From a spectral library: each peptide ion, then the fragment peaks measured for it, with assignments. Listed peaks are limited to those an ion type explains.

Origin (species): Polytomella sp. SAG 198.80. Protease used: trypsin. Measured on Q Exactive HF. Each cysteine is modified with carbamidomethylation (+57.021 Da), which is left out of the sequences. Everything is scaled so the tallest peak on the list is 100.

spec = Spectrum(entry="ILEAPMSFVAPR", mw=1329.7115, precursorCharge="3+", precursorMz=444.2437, mz_array=[120.081, 175.119, 199.180, 227.175, 255.145, 272.173, 298.119, 316.132, 326.181, 343.208, 356.218, 427.253, 442.276, 524.307, 589.347, 658.371, 676.377, 789.400, 807.413, 904.466], intensity_array=[20, 14, 11, 9, 21, 25, 10, 5, 6, 40, 8, 14, 83, 11, 29, 7, 100, 13, 26, 24], ion=["immonium F", "y1", "a2", "b2", "y2-NH3", "y2", "int. PMS-H2O", "int. PMS", "y3-NH3", "y3", "b3", "b4", "y4", "b5", "y5", "y6-H2O", "y6", "y7-H2O", "y7", "y8"])
Probability correct: 99%

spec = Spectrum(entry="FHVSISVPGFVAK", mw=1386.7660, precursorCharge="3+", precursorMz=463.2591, mz_array=[120.080, 129.101, 147.112, 155.080, 218.148, 257.138, 285.133, 302.148, 304.163, 309.682, 317.217, 384.200, 401.216, 453.221, 471.236, 521.305, 566.300, 584.313, 618.357, 653.336, 671.348], intensity_array=[5, 5, 4, 5, 7, 4, 36, 29, 5, 24, 5, 34, 14, 14, 22, 33, 8, 4, 100, 44, 20], ion=["immonium F", "y1-H2O", "y1", "int. PG", "y2", "a2", "b2", "int. PGF", "int. GFV", "y6++", "y3", "b3", "int. VPGF", "b4-H2O", "b4", "y5", "b5-H2O", "b5", "y6", "b6-H2O", "b6"])
Probability correct: 99%

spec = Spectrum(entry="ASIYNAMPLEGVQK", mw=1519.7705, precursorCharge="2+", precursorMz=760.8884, mz_array=[136.075, 254.148, 258.143, 272.159, 275.169, 278.112, 340.185, 349.148, 391.195, 397.207, 431.258, 462.231, 471.222, 496.273, 532.241, 542.284, 560.300, 603.276, 620.300, 624.331, 673.378, 752.419, 770.435, 901.479, 972.509, 1086.549], intensity_array=[2, 6, 2, 2, 2, 4, 4, 6, 1, 4, 11, 1, 1, 8, 5, 2, 10, 1, 2, 6, 3, 6, 100, 34, 22, 25], ion=["immonium Y", "b3-H2O", "y2-NH3", "b3", "y2", "int. YN", "int. PLE", "int. YNA", "int. IYN", "int. PLEG", "y4", "int. IYNA", "int. MPLE", "int. PLEGV", "b5-NH3", "y5-H2O", "y5", "b6-NH3", "b6", "int. PLEGVQ", "y6", "y7-H2O", "y7", "y8", "y9", "y10"])
Probability correct: 99%